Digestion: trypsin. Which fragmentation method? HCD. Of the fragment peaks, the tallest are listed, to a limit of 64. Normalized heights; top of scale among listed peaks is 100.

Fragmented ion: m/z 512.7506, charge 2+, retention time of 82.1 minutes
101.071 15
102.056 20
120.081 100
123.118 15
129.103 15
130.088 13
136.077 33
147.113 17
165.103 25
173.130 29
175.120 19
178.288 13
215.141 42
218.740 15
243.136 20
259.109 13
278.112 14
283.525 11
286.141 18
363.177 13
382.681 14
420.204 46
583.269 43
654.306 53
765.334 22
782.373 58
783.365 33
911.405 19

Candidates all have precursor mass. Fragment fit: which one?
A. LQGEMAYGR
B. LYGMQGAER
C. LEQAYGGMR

C, namely LEQAYGGMR. Per candidate, the matched b and y ions number 2 for A, 2 for B and 8 for C.

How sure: firm
Peak assignments:
101.071	Imm-Q
102.056	Imm-E
136.077	Imm-Y
175.120	y1
215.141	a2
243.136	b2
363.177	y3
420.204	y4
583.269	y5
654.306	y6
765.334	y7-NH3
782.373	y7
911.405	y8